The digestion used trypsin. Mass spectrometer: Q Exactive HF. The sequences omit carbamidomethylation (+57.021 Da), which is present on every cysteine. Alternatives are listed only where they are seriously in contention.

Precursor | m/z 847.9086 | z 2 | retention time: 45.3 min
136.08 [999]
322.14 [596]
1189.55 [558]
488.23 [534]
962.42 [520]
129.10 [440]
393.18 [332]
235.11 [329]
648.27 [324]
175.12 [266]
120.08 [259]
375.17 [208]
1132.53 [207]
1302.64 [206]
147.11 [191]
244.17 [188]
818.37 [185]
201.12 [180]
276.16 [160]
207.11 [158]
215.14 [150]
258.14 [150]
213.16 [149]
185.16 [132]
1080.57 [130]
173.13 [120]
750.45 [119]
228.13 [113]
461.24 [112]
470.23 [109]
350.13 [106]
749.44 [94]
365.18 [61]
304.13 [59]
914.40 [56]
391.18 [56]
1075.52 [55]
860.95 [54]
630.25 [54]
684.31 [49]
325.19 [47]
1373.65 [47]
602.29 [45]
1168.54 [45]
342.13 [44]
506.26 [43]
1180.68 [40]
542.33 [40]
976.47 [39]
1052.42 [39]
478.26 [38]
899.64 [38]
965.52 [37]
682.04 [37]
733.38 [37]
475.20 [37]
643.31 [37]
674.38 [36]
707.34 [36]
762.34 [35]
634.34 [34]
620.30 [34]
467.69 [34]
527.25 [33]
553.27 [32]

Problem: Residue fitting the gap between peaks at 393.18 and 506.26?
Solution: That is a gap of 113.08, so it matches leucine or isoleucine (L/I) (residue mass 113.08).

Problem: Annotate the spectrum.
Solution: {"129.10": "y1-H2O", "136.08": "immonium Y", "147.11": "y1", "207.11": "int. AY-CO", "228.13": "int. LGG", "235.11": "int. AY", "258.14": "y2-H2O", "276.16": "y2", "304.13": "b3-H2O", "322.14": "b3", "342.13": "int. PDE", "365.18": "a4", "375.17": "b4-H2O", "391.18": "y3", "393.18": "b4", "470.23": "y4-H2O", "478.26": "a5", "488.23": "y4", "506.26": "b5", "602.29": "b7-H2O", "620.30": "b7", "630.25": "y5-H2O", "643.31": "y13-NH3^2", "648.27": "y5", "818.37": "y7", "962.42": "y9", "1075.52": "y10", "1132.53": "y11", "1189.55": "y12", "1302.64": "y13"}

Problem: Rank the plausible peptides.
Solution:
  SAYALGGLGSGICPDEK, probability 0.99

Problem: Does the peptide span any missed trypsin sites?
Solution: No, none.